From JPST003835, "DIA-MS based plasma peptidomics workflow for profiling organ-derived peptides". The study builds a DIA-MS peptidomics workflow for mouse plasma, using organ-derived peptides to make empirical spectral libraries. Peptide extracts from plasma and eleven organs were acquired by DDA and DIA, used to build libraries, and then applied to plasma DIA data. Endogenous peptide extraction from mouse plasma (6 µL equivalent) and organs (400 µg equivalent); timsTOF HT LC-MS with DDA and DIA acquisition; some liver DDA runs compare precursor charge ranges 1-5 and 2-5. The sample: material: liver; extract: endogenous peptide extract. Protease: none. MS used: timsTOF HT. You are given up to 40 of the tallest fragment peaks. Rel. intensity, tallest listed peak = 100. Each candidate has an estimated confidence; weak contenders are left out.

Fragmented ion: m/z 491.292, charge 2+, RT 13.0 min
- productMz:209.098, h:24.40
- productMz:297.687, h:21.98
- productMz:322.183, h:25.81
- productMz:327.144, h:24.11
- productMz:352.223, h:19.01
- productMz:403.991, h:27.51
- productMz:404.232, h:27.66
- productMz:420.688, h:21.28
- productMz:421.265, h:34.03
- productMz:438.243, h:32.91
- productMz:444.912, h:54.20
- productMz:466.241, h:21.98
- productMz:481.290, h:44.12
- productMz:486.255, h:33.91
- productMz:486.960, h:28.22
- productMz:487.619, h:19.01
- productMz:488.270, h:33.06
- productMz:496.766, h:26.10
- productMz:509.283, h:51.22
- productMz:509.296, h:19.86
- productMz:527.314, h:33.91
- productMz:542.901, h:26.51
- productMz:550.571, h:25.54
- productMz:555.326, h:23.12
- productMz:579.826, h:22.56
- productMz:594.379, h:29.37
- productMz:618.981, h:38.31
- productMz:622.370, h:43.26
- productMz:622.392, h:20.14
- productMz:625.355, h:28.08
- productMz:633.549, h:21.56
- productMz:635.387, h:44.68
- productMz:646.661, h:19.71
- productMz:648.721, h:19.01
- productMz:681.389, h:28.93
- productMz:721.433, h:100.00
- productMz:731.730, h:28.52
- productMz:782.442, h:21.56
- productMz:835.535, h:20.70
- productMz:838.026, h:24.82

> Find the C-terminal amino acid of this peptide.
That is glutamate (E).

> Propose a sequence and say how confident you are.
AKTAHIVLE (confident, 98%)

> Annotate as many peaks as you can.
b7-H2O 2+ = 352.223, KTAH internal = 438.243, a5 = 481.290, b5 = 509.283, b6 = 622.370, y6 = 681.389, b7 = 721.433, y7 = 782.442

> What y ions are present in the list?
y6 and y7.

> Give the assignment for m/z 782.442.
Assignment for m/z 782.442: y7, i.e. the last 7 residues (TAHIVLE), charge 1+.